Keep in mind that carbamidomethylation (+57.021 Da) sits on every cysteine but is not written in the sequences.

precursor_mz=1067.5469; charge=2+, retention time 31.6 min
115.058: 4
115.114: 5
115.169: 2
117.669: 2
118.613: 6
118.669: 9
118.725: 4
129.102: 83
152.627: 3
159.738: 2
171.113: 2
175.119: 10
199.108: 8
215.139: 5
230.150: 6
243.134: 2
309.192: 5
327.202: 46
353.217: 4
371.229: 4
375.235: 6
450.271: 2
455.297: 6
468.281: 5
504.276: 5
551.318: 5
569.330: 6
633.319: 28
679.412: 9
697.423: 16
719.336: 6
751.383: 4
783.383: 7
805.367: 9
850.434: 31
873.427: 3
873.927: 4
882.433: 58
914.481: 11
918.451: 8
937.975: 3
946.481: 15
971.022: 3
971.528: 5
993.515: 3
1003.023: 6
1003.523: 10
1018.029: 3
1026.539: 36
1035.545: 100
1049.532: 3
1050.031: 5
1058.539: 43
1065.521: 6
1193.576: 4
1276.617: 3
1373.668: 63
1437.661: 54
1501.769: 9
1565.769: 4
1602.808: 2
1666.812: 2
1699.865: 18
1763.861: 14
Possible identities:
1. ELKPTKPM[+15.9949]QFLGDEETVR	0.99
Modified residues: oxidation on M8 | Formula: C93H152N24O31S | Calculated monoisotopic mass: 2133.0776 Da | Mass error: +0.8 ppm | Matched intensity: 80% | Source protein: Phosphoglycerate mutase 2 (PGAM2, P15259) | Position in protein: 223-240 | Species: Homo sapiens | Observed mass: 2133.079 Da | Stretches of unproven order: P7-M8, G12-D13, T16-V17
Peak identities: {"y1": 175.119, "y3": 375.235, "y4": 504.276, "y5": 633.319, "y7": 805.367, "y8": 918.451, "y9": 1065.521, "y10": 1193.576, "y12": 1437.661, "y12++": 719.336, "y13": 1565.769, "y13++": 783.383, "y14": 1666.812, "y15": 1763.861, "y15++": 882.433, "y16++": 946.481, "y17++": 1003.023, "b2": 243.134, "b3": 371.229, "b4": 468.281, "b5": 569.330, "b6": 697.423, "b13": 1501.769, "b13++": 751.383, "y11-CH4SO": 1276.617, "y12-CH4SO": 1373.668, "y14-CH4SO": 1602.808, "y15-CH4SO": 1699.865, "y15-CH4SO++": 850.434, "y15-H2O++": 873.427, "y15-NH3++": 873.927, "y16-CH4SO++": 914.481, "y16-NH3++": 937.975, "y17-CH4SO++": 971.022, "b3-H2O": 353.217, "b4-H2O": 450.271, "b5-H2O": 551.318, "b6-H2O": 679.412, "a2": 215.139, "precursor-CH4SO++": 1035.545, "precursor-H2O++": 1058.539, "int. LG": 171.113, "int. PT": 199.108, "int. TK": 230.150, "int. KPT-H2O": 309.192, "int. KPT": 327.202, "int. KPTK": 455.297, "y17-CH4SO++ 13C": 971.528, "y17++ 13C": 1003.523}

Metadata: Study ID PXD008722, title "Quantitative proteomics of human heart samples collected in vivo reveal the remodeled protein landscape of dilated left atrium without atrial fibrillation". Sample organism: Homo sapiens. Experimental condition: material: right atrium biopsy; clinical group: mitral valve regurgitation; fraction: 1. The protease here was trypsin. MS2 spectra: HCD, acquired on Q Exactive.